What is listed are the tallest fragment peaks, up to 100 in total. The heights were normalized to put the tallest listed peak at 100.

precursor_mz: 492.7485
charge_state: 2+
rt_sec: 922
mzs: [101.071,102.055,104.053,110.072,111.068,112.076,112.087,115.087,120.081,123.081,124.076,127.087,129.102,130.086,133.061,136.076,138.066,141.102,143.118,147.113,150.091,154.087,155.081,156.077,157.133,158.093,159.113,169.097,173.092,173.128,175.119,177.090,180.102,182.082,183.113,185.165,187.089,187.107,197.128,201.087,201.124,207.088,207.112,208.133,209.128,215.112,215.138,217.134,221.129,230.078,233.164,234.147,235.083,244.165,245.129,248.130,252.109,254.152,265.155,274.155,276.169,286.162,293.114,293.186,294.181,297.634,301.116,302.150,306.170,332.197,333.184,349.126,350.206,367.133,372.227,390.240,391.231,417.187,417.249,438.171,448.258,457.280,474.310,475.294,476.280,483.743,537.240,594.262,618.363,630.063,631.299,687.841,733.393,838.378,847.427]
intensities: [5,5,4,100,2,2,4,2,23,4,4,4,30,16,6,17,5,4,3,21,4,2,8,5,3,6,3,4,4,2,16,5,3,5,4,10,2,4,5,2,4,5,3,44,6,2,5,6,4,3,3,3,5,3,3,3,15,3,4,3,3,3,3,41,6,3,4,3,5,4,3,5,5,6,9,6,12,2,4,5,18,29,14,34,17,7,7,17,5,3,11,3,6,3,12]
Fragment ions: 104.053 immonium M, 110.072 immonium H, 129.102 y1-H2O, 130.086 y1-NH3, 147.113 y1, 235.083 b2-NH3, 252.109 b2, 297.634 b5(2+), 349.126 b3-H2O, 367.133 b3, 391.231 y3, 483.743 prec-H2O(2+), 594.262 b5, 618.363 y5, 733.393 y6, 838.378 b7, 847.427 y7
First choice: HNDNIMLK, 0.98
Mods: none
Precursor error: -3.5 ppm
Matched intensity: 33%
Species: Homo sapiens
Order not fixed by the main ion series: N4-I5, M6-L7

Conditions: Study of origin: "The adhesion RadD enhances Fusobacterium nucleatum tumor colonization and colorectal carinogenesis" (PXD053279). This one is from Homo sapiens. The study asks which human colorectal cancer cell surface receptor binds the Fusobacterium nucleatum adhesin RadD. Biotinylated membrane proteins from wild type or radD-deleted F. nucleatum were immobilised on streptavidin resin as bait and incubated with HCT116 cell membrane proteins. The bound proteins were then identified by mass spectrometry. Sample conditions: strain: HCT116 (prey membrane proteins); material: streptavidin pull-down eluate; genotype: radD deletion F. nucleatum bait; treatment: bait: biotinylated F. nucleatum membrane proteins. The sample was digested using trypsin. Which instrument and fragmentation? Q Exactive HF and HCD.